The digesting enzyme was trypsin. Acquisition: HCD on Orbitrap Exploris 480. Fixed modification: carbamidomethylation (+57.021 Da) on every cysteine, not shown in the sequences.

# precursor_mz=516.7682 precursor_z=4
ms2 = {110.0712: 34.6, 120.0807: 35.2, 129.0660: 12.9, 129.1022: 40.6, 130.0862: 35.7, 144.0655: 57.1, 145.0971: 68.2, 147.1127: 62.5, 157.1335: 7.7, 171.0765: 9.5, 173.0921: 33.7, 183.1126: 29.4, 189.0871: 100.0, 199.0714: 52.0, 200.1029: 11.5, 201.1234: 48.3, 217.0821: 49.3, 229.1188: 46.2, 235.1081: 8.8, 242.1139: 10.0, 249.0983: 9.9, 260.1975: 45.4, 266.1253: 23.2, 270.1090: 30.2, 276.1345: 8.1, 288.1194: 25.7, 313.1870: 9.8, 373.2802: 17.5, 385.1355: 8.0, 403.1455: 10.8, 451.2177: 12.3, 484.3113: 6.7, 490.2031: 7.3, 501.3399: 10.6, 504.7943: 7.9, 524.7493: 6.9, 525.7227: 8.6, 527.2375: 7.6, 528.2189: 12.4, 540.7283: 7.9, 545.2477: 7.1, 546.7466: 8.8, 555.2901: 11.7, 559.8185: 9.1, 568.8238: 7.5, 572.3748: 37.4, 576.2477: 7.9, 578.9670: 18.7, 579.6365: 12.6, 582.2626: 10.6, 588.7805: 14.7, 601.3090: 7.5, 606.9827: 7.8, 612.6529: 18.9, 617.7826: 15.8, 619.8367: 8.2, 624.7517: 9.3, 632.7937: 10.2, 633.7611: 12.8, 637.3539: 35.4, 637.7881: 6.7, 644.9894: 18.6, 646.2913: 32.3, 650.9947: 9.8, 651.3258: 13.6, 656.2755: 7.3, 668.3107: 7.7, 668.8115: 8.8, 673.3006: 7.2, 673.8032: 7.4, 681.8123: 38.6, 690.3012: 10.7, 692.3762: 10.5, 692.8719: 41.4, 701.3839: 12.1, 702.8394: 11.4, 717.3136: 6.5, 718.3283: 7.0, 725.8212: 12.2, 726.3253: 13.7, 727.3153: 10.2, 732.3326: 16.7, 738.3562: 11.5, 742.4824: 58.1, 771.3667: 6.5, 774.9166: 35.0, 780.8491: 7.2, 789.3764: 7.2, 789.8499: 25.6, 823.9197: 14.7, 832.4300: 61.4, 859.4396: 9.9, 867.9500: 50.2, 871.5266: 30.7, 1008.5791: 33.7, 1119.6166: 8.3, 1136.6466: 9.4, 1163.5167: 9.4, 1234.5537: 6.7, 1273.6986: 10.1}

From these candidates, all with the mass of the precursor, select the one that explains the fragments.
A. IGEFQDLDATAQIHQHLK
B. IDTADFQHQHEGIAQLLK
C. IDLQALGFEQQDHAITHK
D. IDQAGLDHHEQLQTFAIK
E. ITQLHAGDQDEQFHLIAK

Answer: B
b and y ions matched to peaks: 4 for A, 23 for B, 4 for C, 5 for D and 3 for E.

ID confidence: 99%
Fragment assignments:
110.0712  imm. H
120.0807  imm. F
129.1022  y_1-H2O+
130.0862  y_1-NH3+
145.0971  TA-CO internal
147.1127  y_1+
173.0921  TA internal
189.0871  DT-CO internal
199.0714  DT-H2O internal
200.1029  AQ internal
201.1234  a_2+
217.0821  DT internal
229.1188  b_2+
260.1975  y_2+
266.1253  QH internal
270.1090  DTA-H2O internal
276.1345  FQ internal
288.1194  DTA internal
313.1870  IAQ internal
373.2802  y_3+
403.1455  DTAD internal
484.3113  y_4-NH3+
501.3399  y_4+
504.7943  y_9++
528.2189  DFQH internal
555.2901  y_14+++
559.8185  y_10-H2O++
568.8238  y_10++
572.3748  y_5+
578.9670  y_15+++
612.6529  y_16+++
637.3539  y_11++
650.9947  y_17+++
651.3258  y_17+++ 13C
690.3012  b_12++
692.3762  y_12-H2O++
692.8719  y_12-NH3++
701.3839  y_12++
742.4824  y_7+
774.9166  y_13++
823.9197  y_14-NH3++
832.4300  y_14++
859.4396  y_15-NH3++
867.9500  y_15++
871.5266  y_8+
1008.5791  y_9+
1119.6166  y_10-NH3+
1136.6466  y_10+
1273.6986  y_11+